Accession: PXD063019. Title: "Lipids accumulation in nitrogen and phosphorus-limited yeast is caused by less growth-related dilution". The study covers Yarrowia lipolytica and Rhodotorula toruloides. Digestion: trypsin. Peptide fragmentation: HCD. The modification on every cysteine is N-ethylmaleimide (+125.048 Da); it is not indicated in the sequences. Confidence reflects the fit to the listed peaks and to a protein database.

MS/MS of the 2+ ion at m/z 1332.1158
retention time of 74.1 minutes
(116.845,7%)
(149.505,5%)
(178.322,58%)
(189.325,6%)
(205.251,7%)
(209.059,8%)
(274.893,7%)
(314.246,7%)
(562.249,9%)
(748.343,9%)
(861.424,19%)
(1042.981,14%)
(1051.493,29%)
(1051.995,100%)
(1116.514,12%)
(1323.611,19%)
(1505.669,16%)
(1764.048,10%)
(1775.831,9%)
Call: FGLDEPGATGTLADDGGEVLNEQAMR
Certainty: 40%
Alternative assignments: FGLDEPGATGTIADDGGEVLNEQAMR (20%)
The I/L forms fit the peaks equally well.
Precursor neutral mass: 2662.217 Da
Peak assignments for the first candidate:
1051.493 → y21 2+
861.424 → y7
1323.611 → p-NH3 2+
1042.981 → y21-NH3 2+
748.343 → y6
1775.831 → y17
562.249 → b5